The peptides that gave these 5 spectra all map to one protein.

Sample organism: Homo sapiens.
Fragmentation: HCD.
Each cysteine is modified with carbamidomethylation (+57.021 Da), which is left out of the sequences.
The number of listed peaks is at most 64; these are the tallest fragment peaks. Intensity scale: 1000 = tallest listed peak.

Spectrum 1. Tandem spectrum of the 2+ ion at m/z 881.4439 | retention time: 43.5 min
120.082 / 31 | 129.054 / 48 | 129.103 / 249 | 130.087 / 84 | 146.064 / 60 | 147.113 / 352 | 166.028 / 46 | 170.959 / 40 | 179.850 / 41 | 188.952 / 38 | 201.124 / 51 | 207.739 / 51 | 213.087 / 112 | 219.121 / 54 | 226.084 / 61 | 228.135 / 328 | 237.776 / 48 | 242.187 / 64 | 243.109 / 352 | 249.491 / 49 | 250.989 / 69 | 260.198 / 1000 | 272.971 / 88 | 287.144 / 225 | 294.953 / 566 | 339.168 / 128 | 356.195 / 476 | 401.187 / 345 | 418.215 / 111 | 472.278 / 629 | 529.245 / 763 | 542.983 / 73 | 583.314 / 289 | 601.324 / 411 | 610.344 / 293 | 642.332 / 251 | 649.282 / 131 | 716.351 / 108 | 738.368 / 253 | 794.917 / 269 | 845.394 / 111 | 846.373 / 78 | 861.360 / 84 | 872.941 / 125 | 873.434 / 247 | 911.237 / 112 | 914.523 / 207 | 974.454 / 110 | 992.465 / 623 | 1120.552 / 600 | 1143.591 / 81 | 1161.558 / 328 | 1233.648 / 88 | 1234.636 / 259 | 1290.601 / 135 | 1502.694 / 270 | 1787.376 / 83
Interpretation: [Acetyl]-MINQIKFEDEPDLK [99%]
Identified fragments: immonium F at 120.082, y1-18 at 129.103, y1-17 at 130.087, a1 at 146.064, y1 at 147.113, PD internal at 213.087, IN internal at 228.135, y2-18 at 242.187, NQ internal at 243.109, y2 at 260.198, b2 at 287.144, INQ internal at 356.195, b3 at 401.187, y4 at 472.278, b4 at 529.245, y5-18 at 583.314, y5 at 601.324, b5 at 642.332, y6 at 716.351, y12(2+) at 738.368, y13(2+) at 794.917, y7 at 845.394, p-17(2+) at 872.941, y8-18 at 974.454, y8 at 992.465, y9 at 1120.552, b9 at 1161.558, y10 at 1233.648, b10 at 1290.601, b12 at 1502.694

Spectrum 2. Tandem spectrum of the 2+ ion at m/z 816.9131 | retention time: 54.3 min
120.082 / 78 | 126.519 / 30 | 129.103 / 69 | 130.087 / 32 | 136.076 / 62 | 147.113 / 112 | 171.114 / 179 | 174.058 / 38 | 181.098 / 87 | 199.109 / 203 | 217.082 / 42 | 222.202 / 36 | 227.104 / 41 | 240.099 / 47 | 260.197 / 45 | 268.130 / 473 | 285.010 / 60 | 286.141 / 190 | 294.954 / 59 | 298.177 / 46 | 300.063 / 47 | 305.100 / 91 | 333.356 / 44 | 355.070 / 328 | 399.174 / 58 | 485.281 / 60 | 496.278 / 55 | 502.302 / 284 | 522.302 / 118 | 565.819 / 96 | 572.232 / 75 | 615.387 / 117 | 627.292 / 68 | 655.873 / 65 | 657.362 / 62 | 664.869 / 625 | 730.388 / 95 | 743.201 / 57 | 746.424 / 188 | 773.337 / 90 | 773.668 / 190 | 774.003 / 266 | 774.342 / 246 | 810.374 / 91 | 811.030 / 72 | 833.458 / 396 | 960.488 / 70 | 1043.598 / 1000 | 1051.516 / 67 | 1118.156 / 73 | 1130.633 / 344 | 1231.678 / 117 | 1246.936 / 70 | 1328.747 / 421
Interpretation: [Acetyl]-MMPTSPLSMINQIK [99%]
Identified fragments: y1-18 at 129.103, y1-17 at 130.087, y1 at 147.113, PT-28 internal at 171.114, b1 at 174.058, PT-18 internal at 181.098, PT internal at 199.109, y2 at 260.197, PTS-18 internal at 268.130, PTS internal at 286.141, SPL internal at 298.177, b2 at 305.100, PTSPL internal at 496.278, y4 at 502.302, y9(2+) at 522.302, y10(2+) at 565.819, y5 at 615.387, y12(2+) at 664.869, y13(2+) at 730.388, y6 at 746.424, y7 at 833.458, y9 at 1043.598, y10 at 1130.633, y11 at 1231.678

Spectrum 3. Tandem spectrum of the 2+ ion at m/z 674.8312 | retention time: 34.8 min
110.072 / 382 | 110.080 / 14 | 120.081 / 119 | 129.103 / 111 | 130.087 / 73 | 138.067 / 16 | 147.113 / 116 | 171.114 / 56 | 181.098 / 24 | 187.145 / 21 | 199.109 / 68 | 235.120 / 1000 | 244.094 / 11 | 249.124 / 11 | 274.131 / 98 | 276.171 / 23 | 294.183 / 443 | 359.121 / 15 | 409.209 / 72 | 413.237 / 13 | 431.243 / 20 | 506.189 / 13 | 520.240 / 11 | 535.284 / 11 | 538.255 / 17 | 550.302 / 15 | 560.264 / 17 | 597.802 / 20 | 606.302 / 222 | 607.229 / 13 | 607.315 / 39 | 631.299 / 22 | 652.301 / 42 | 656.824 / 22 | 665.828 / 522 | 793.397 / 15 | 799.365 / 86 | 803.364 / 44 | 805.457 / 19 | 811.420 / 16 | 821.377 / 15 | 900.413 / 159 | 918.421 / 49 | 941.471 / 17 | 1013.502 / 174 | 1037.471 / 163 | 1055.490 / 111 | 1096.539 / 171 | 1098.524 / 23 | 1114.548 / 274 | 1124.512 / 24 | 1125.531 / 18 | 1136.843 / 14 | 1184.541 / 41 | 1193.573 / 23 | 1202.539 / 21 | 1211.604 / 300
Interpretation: HPTLTFNEDFK [99%]
Identified fragments: immonium H at 110.072, immonium F at 120.081, y1-18 at 129.103, y1-17 at 130.087, y1 at 147.113, PT-28 internal at 171.114, PT-18 internal at 181.098, PT internal at 199.109, b2 at 235.120, NE internal at 244.094, TF internal at 249.124, y2-18 at 276.171, y2 at 294.183, NED internal at 359.121, y3 at 409.209, b4-18 at 431.243, FNED internal at 506.189, y4-18 at 520.240, y4 at 538.255, b5 at 550.302, y10(2+) at 606.302, y5 at 652.301, p-18(2+) at 665.828, b7-18 at 793.397, y6 at 799.365, b7 at 811.420, y7 at 900.413, y8 at 1013.502, b9-18 at 1037.471, b9 at 1055.490, y9-18 at 1096.539, y9 at 1114.548, b10-18 at 1184.541, y10-18 at 1193.573, b10 at 1202.539, y10 at 1211.604

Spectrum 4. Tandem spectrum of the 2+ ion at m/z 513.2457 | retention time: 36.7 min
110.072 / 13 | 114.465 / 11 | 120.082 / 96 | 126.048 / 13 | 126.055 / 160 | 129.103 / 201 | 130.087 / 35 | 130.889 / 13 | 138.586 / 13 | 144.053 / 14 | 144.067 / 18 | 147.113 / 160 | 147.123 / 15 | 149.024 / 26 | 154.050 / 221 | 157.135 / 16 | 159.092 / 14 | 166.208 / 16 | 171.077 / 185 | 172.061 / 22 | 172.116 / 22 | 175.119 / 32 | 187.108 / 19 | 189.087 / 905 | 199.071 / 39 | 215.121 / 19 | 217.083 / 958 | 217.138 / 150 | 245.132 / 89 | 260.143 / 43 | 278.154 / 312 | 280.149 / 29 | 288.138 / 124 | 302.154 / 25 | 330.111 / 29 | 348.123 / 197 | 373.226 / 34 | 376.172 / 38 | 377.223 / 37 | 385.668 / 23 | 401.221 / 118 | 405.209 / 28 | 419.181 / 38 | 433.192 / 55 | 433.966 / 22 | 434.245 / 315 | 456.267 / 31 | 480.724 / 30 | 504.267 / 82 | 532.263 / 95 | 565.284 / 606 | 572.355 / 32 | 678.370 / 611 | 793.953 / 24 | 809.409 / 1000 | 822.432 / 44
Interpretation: SEMLMGVMK [99%]
Identified fragments: y1-18 at 129.103, y1-17 at 130.087, y1 at 147.113, a2 at 189.087, b2-18 at 199.071, b2 at 217.083, ML-28 internal at 217.138, ML internal at 245.132, y2-18 at 260.143, y2 at 278.154, MGV internal at 288.138, LMG internal at 302.154, b3-18 at 330.111, b3 at 348.123, MLM internal at 376.172, y3 at 377.223, LMGV internal at 401.221, y7(2+) at 405.209, MGVM internal at 419.181, MLMG internal at 433.192, y4 at 434.245, y5 at 565.284, y6 at 678.370, y7 at 809.409

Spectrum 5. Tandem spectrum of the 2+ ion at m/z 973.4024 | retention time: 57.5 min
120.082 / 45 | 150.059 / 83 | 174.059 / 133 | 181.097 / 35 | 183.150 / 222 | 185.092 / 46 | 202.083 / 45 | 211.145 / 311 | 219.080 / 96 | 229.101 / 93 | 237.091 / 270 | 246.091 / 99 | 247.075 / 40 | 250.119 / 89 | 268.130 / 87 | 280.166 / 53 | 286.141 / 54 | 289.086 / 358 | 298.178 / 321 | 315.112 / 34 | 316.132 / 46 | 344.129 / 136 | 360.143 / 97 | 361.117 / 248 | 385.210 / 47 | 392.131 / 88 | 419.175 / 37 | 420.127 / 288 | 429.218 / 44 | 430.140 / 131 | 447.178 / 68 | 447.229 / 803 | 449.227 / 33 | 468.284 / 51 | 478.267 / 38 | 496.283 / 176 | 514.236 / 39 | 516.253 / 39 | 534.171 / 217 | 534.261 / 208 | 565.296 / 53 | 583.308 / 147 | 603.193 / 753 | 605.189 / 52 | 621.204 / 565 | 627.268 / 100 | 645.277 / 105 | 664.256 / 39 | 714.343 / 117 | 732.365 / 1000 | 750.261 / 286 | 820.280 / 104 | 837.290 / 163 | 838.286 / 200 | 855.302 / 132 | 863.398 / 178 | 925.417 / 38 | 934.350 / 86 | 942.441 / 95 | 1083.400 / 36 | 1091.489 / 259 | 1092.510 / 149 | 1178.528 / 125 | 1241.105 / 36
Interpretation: [Acetyl]-MDMNSFSPMMPTSPLSM [99%]
Identified fragments: immonium F at 120.082, y1 at 150.059, b1 at 174.059, PL-28 internal at 183.150, SP internal at 185.092, NS internal at 202.083, PL internal at 211.145, y2-18 at 219.080, PM internal at 229.101, y2 at 237.091, MN internal at 246.091, DM internal at 247.075, PTS-18 internal at 268.130, SPL-18 internal at 280.166, PTS internal at 286.141, b2 at 289.086, SPL internal at 298.178, SPM internal at 316.132, PMM internal at 360.143, DMN internal at 361.117, SPLS internal at 385.210, a3 at 392.131, b3 at 420.127, y4-18 at 429.218, SPMM internal at 447.178, y4 at 447.229, y5-18 at 516.253, b4 at 534.171, y5 at 534.261, PTSPLS internal at 583.308, b5-18 at 603.193, b5 at 621.204, PMMPTS internal at 645.277, y7 at 732.365, b6-18 at 750.261, b7-18 at 837.290, b7 at 855.302, y8 at 863.398, b8-18 at 934.350, b9 at 1083.400, y10 at 1091.489, y11 at 1178.528

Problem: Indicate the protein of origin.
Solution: Sorting nexin-7 (SNX7, Q9UNH6).

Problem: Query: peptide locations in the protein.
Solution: MDMNSFSPMMPTSPLSM (1-17), MMPTSPLSMINQIK (9-22), MINQIKFEDEPDLK (17-30), HPTLTFNEDFK (131-141), SEMLMGVMK (278-286).

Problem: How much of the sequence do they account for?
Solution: The peptides cover 50 of the 387 residues, i.e. 13%.